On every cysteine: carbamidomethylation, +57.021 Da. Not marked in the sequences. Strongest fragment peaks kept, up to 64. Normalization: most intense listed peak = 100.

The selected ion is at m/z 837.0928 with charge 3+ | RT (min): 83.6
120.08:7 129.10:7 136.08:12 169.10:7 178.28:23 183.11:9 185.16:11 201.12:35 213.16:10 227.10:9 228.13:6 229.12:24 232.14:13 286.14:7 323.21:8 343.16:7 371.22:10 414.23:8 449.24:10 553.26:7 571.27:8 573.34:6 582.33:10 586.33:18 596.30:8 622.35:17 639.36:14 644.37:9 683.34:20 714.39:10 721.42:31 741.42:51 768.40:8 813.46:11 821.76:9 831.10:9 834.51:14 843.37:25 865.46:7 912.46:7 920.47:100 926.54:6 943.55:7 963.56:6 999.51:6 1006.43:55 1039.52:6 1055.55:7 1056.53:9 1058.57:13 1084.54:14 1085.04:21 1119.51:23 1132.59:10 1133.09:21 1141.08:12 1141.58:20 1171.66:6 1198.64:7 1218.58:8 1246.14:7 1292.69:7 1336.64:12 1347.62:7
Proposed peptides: {"EVLGDGVPPKVAEVIYCSFGGTSK": "99%"}
Formula: C112H177N27O36S
Monoisotopic mass: 2508.2570 Da
Intensity explained: 53%
Observed mass: 2508.257 Da
What each peak is: y5 at 449.24, y6 at 596.30, y7 at 683.34, y8 at 843.37, y9 at 1006.43, y10 at 1119.51, y11 at 1218.58, y12 at 1347.62, y17^2+ at 920.47, y21^2+ at 1084.54, y22^2+ at 1141.08, b2 at 229.12, b6 at 571.27, y1-18 at 129.10, b6-18 at 553.26, a2 at 201.12, internal VL-28 at 185.16, internal VL at 213.16, internal LGD at 286.14, internal PPK at 323.21, internal LGDG at 343.16, internal PPKVAE at 622.35, immonium F at 120.08, immonium Y at 136.08, y21^2+ 13C at 1085.04, y22^2+ 13C at 1141.58

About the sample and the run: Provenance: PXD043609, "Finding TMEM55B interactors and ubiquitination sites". Sample: Homo sapiens. The study asks how the lysosomal protein TMEM55B coordinates cellular responses to oxidative stress. GFP-tagged TMEM55B (wild type or the PPXY-motif mutant P66A) was immunoprecipitated from U2OS cells treated with or without sodium arsenite, and the interactors and ubiquitination sites of TMEM55B were identified by mass spectrometry. Recorded for this sample: strain: U2OS; material: cells; genotype: overexpression of TMEM55B-GFP; extract: GFP immunoprecipitation, gel bands. The digestion used trypsin. Spectra were recorded on Orbitrap Fusion Lumos using HCD fragmentation.